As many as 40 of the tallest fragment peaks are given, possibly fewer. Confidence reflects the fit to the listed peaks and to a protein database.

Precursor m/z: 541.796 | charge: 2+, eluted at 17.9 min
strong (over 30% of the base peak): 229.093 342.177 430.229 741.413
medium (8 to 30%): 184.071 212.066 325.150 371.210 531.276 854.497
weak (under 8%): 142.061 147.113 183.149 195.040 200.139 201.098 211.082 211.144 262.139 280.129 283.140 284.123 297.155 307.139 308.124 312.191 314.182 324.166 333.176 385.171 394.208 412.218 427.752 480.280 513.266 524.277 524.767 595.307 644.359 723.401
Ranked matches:
* NNLPLTPADK (confidence 0.99)
PTMs: none
Calculated monoisotopic mass: 1081.5768 Da
Explained intensity: 91%
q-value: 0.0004
Protein: Protein-methionine-sulfoxide reductase catalytic subunit MsrP (msrP, Q8XB74)
Protein positions: 74-83
Protein's organism: Escherichia coli
Neutral mass: 1081.577 Da
Termini: one end was not made by the enzyme
Stretches of unproven order: none
What each peak is: {"y1": 147.113, "internal LP-CO": 183.149, "a2": 201.098, "b2-H2O": 211.082, "internal LP": 211.144, "b2-NH3": 212.066, "b2": 229.093, "y2": 262.139, "internal PAD": 284.123, "internal PLT": 312.191, "a3": 314.182, "b3-H2O": 324.166, "b3-NH3": 325.150, "y3": 333.176, "b3": 342.177, "y7^2": 371.210, "internal TPAD": 385.171, "y4-H2O": 412.218, "y8^2": 427.752, "y4": 430.229, "internal PLTPA": 480.280, "y5-H2O": 513.266, "y5": 531.276, "internal PLTPAD": 595.307, "y6": 644.359, "y7-H2O": 723.401, "y7": 741.413, "y8": 854.497}

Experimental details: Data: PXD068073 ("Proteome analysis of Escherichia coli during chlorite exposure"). Sample species: Escherichia coli. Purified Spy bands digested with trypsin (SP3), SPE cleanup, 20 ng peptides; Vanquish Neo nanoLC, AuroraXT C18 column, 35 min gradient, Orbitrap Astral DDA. The proteins had been digested by trypsin. The instrument in this experiment was Orbitrap Astral.